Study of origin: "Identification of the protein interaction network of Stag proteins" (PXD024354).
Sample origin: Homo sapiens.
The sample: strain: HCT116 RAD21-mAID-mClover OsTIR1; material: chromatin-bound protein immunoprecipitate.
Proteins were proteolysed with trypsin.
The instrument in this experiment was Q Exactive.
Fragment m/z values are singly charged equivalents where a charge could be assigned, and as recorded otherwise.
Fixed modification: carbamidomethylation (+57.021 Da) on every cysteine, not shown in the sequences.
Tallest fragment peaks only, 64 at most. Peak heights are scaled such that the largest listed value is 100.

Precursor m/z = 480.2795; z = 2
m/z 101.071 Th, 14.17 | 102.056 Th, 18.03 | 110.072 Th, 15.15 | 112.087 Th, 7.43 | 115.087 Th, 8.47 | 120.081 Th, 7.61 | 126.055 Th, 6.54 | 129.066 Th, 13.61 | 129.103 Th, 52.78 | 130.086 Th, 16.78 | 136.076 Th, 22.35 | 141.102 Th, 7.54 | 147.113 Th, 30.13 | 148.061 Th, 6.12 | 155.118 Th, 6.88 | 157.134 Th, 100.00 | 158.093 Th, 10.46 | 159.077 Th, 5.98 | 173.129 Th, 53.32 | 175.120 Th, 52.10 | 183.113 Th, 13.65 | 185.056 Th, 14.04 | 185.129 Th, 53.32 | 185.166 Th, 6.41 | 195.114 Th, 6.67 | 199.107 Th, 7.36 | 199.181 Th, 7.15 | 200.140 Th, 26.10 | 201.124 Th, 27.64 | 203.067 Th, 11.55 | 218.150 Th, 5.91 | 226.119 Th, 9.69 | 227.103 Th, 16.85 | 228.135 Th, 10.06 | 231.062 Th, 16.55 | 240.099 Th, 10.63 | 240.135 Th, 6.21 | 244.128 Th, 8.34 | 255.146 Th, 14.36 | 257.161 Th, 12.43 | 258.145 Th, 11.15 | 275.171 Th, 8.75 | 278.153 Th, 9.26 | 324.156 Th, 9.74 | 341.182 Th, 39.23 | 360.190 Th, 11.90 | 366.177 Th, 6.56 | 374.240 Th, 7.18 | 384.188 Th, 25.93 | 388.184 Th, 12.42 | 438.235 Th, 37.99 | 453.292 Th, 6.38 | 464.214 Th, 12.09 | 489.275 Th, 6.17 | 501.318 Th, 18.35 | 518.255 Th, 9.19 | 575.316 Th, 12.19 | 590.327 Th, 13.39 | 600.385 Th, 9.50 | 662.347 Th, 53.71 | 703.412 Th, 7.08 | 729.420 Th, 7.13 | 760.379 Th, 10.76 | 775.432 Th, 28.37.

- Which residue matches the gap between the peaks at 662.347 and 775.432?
  The separation is 113.085, consistent with leucine or isoleucine (L/I) at residue mass 113.084.

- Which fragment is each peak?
  imm Q: 101.071
y1-H2O: 129.103
y1-NH3: 130.086
y1: 147.113
a2: 157.134
b2: 185.129
y2-H2O: 257.161
y2-NH3: 258.145
y2: 275.171
y3: 374.240
internal-SSNV: 388.184
y5: 575.316
y6: 662.347
y7: 775.432

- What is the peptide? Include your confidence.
  ALISSNVQK
P(correct): 99%

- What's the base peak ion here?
  For m/z 157.134, the assignment is a2: the first 2 residues (AL), charge 1+, minus CO.

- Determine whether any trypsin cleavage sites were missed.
  None.

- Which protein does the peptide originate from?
  Kinesin-like protein KIF20B (KIF20B, Q96Q89), residues 1535 to 1543.